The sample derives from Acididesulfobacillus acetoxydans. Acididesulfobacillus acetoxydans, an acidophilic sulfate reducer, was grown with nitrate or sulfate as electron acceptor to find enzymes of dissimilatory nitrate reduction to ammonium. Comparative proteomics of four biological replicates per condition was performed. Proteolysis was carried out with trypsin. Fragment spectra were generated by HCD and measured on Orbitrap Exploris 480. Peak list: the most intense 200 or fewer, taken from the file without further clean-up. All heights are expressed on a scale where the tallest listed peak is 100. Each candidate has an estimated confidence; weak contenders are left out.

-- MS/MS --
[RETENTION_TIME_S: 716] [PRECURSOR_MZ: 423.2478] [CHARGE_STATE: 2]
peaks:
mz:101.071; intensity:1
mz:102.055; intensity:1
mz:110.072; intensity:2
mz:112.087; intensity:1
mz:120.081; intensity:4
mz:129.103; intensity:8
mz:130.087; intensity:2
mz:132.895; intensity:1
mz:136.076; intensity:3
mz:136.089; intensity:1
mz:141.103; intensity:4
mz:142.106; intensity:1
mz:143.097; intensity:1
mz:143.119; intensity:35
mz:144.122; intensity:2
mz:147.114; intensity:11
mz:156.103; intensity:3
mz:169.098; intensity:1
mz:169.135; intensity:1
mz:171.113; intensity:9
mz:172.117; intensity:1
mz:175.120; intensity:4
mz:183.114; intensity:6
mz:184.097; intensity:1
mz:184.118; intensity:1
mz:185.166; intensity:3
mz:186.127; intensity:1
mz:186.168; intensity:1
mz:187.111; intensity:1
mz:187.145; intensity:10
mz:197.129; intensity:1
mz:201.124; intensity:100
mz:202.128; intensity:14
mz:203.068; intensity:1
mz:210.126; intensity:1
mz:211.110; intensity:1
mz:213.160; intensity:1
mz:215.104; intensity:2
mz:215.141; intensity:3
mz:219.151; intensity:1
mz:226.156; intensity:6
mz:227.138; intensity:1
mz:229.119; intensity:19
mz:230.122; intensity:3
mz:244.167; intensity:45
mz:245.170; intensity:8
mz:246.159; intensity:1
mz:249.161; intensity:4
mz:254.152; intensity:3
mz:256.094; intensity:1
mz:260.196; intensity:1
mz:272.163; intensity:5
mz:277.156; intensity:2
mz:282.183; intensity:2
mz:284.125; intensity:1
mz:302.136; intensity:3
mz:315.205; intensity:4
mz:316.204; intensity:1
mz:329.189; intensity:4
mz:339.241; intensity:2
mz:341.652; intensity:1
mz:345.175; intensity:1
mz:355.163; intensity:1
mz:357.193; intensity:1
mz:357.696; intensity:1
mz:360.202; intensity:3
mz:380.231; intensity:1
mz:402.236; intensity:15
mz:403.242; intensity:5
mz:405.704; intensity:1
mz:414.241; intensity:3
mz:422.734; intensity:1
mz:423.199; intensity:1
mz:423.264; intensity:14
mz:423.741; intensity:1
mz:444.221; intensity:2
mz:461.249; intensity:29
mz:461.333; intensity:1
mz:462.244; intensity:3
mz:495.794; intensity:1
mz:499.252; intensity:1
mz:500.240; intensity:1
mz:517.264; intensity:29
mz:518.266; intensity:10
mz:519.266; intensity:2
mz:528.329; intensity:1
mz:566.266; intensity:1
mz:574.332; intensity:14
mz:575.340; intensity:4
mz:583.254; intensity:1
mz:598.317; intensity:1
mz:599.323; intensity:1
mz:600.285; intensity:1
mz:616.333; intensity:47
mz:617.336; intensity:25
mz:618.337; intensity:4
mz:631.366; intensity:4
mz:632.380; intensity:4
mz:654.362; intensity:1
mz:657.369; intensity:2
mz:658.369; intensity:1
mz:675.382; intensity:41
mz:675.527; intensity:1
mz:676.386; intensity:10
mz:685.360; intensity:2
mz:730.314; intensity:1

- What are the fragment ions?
  175.120 = y1, 246.159 = y2, 360.202 = y3, 461.249 = y4, 574.332 = y5, 675.382 = y6, 171.113 = b2, 272.163 = b3, 444.221 = y4-NH3, 657.369 = y6-H2O, 329.189 = y6-H2O(2+), 254.152 = b3-H2O, 143.119 = a2, 244.167 = a3, 414.241 = p-H2O(2+), 112.087 = imm R-NH3, 144.122 = a2+i, 172.117 = b2+i, 245.170 = a3+i, 575.340 = y5+i, 658.369 = y6-H2O+i, 676.386 = y6+i

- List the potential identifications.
  GITLTNAR, near certain

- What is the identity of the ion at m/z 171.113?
  The peak at m/z 171.113 is the ion b2, which here means the first 2 residues (GI), charge 1+.

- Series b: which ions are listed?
  b2 and b3.

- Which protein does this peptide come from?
  D-isomer specific 2-hydroxyacid dehydrogenase, NAD-binding domain conserved site (DEACI_1960, A0A8S0W476), residues 82 to 89.